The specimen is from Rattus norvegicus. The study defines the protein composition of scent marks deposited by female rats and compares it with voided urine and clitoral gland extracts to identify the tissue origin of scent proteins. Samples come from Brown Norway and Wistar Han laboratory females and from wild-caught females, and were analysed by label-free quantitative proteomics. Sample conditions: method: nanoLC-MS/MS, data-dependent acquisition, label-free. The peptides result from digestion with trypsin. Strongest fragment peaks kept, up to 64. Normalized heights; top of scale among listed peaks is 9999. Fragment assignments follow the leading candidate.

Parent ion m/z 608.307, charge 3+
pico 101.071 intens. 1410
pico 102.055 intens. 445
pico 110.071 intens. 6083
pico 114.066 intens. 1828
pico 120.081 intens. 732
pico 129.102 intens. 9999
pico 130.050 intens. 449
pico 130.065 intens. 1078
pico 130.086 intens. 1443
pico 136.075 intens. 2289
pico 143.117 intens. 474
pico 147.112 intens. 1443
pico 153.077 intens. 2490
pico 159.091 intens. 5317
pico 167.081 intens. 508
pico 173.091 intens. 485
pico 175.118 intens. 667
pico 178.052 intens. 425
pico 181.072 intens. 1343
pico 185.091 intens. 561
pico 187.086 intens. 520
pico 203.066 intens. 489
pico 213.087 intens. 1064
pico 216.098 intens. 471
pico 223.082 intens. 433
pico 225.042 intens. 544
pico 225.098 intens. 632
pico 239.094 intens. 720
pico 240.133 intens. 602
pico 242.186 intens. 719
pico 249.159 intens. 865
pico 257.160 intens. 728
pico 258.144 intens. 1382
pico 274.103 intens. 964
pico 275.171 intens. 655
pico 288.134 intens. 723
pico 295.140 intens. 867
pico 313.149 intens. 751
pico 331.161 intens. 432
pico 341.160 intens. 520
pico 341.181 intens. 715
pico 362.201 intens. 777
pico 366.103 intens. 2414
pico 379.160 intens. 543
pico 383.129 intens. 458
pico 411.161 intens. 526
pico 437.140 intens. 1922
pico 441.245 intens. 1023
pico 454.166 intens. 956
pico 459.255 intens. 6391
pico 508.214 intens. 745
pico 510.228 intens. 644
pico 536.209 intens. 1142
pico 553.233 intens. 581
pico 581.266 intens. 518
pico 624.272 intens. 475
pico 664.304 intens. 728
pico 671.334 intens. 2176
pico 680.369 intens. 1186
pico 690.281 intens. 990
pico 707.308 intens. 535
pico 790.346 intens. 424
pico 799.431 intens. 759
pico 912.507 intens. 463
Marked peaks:
101.071	Q immonium
110.071	H immonium
129.102	y1-H2O
130.086	y1-NH3
147.112	y1
153.077	a1
159.091	W immonium
167.081	int. PS-H2O
173.091	y3-NH3 2+
181.072	b1
185.091	int. PS
203.066	int. SD
213.087	int. PD
216.098	int. SQ
242.186	int. LK
257.160	y2-H2O
258.144	y2-NH3
274.103	int. SDA
275.171	y2
288.134	int. TW
295.140	int. PSQ-H2O
313.149	int. PSQ
341.181	int. KPD
362.201	y3
383.129	b3
441.245	y4-H2O
454.166	b4
459.255	y4
553.233	b5
624.272	b6
671.334	y6
707.308	b7-H2O
799.431	y7
912.507	y8
ID: (carb)-HSDAVATWLKPDPSQK
Confidence in the match: fairly confident
Calculated monoisotopic mass: 1821.9010 Da | Backbone bonds with an ion: 12 of 15 | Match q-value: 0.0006 | Protein's organism: Rattus norvegicus | Precursor neutral mass: 1821.899 Da | Order not shown by the fragments: S2-D3, T7-W8, P11-D12